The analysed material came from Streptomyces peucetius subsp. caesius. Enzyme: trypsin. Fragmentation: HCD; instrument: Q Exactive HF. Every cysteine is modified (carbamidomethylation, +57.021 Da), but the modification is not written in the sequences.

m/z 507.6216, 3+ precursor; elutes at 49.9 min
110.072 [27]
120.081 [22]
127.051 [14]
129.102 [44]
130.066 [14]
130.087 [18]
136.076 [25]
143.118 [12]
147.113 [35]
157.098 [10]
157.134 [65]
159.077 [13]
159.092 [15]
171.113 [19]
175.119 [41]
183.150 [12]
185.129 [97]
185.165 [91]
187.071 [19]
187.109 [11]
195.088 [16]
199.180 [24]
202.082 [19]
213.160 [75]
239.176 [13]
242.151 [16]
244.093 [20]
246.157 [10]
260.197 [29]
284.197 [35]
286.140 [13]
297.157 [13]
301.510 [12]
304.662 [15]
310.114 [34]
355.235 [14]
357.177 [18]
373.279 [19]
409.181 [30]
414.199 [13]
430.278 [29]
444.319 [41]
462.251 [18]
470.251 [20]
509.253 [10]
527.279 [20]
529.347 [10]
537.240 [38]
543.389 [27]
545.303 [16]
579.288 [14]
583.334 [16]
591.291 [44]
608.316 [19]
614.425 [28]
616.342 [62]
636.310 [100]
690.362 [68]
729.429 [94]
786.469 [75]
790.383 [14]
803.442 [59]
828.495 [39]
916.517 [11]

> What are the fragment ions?
147.113: y1
260.197: y2
373.279: y3
444.319: y4
543.389: y5
614.425: y6
786.469: y8
195.088: b2
310.114: b3
409.181: b4
579.288: b6
636.310: b7
129.102: y1-H2O
130.087: y1-NH3
608.316: a7
242.151: internal AVA
244.093: internal GDA
284.197: internal VAL
286.140: internal DAV
355.235: internal AVAL
357.177: internal DAVA
110.072: imm. H

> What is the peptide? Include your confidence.
1) GHDVVAGVGDAVALIK, near certain, 99%
Probably mixed in: VLIVEVMGR/2 at m/z 508.30, with y1 175.119, b2 213.160, y4 462.251, y5 591.291, y6 690.362, y7 803.442